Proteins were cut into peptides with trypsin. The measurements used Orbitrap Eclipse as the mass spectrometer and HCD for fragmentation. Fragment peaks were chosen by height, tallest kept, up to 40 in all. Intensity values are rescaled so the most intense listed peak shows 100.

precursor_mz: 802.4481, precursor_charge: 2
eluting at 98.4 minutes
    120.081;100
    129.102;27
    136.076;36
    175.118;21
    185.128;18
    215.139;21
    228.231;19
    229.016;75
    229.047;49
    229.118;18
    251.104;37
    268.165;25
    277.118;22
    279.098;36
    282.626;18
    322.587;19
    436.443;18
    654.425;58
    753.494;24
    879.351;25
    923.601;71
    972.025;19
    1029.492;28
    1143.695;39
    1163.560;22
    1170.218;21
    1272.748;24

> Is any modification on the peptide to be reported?
Yes, the peptide has oxidation on M3.

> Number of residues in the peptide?
Residues: 15.

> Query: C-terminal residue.
Arginine, written R.

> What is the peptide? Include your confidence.
ALM[+15.9949]EGYGLVGLPLVR
Certainty: firm

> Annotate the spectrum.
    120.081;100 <?>
    129.102;27 <?>
    136.076;36 <imm Y>
    175.118;21 <y1>
    185.128;18 <b2>
    215.139;21 <?>
    228.231;19 <?>
    229.016;75 <?>
    229.047;49 <?>
    229.118;18 <?>
    251.104;37 <?>
    268.165;25 <b3-64>
    277.118;22 <?>
    279.098;36 <?>
    282.626;18 <?>
    322.587;19 <?>
    436.443;18 <?>
    654.425;58 <y6>
    753.494;24 <y7>
    879.351;25 <?>
    923.601;71 <y9>
    972.025;19 <?>
    1029.492;28 <?>
    1143.695;39 <y11>
    1163.560;22 <?>
    1170.218;21 <?>
    1272.748;24 <?>

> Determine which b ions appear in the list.
b2.